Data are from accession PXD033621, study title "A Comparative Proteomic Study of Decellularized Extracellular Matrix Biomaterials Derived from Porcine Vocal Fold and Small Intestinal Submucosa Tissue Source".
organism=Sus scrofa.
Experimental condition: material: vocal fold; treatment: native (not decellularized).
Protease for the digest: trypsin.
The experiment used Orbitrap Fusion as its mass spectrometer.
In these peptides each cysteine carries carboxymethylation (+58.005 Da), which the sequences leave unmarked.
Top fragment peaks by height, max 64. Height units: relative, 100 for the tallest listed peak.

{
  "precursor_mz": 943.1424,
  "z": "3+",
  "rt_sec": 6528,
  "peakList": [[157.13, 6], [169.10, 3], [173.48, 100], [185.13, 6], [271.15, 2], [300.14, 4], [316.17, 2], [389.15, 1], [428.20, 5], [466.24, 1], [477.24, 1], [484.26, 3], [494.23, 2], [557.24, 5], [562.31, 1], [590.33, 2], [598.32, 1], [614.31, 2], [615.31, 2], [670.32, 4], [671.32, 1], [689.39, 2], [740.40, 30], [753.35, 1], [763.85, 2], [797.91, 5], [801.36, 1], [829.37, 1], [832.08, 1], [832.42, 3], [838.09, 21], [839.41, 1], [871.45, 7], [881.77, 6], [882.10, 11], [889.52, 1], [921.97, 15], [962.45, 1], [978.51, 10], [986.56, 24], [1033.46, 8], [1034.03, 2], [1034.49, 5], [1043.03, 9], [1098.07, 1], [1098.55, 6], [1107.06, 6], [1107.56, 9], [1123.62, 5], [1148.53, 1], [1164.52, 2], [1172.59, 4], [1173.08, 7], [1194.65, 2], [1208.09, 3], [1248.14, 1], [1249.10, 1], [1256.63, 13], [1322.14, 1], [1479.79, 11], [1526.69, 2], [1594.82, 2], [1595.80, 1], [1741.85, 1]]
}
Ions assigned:
| m/z | ion |
|---|---|
| 477.24 | y5 |
| 590.33 | y6 |
| 689.39 | y7 |
| 889.52 | y9 |
| 986.56 | y10 |
| 1123.62 | y11 |
| 562.31 | y11 2+ |
| 1194.65 | y12 |
| 1479.79 | y15 |
| 740.40 | y15 2+ |
| 1594.82 | y16 |
| 797.91 | y16 2+ |
| 871.45 | y17 2+ |
| 921.97 | y18 2+ |
| 978.51 | y19 2+ |
| 1043.03 | y20 2+ |
| 1107.06 | y21 2+ |
| 1172.59 | y22 2+ |
| 1208.09 | y23 2+ |
| 1256.63 | y24 2+ |
| 838.09 | y24 3+ |
| 1322.14 | y25 2+ |
| 881.77 | y25 3+ |
| 185.13 | b2 |
| 316.17 | b3 |
| 484.26 | b5 |
| 1034.03 | y20-H2O 2+ |
| 1098.55 | y21-NH3 2+ |
| 157.13 | a2 |
| 169.10 | int PA |
| 300.14 | int MPA |
| 389.15 | int MQE |
| 428.20 | int PAMQ |
| 494.23 | int PSTAH |
| 557.24 | int PAMQE |
| 670.32 | int PAMQEL |
| 882.10 | y25 3+ iso1 |
| 1107.56 | y21 2+ iso1 |
| 1173.08 | y22 2+ iso1 |
Potential peptides:
1. ALMPAMQELTFDPSTAHPSLVLSASGR 99%
Mods: none; Calculated monoisotopic mass: 2826.4044 Da; Explained intensity: 63%; Bonds covered: 18 of 26; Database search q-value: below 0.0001; Observed mass: 2826.405 Da; Order not shown by the fragments: A1-L2, P13-T15, S19-L20, S23-R27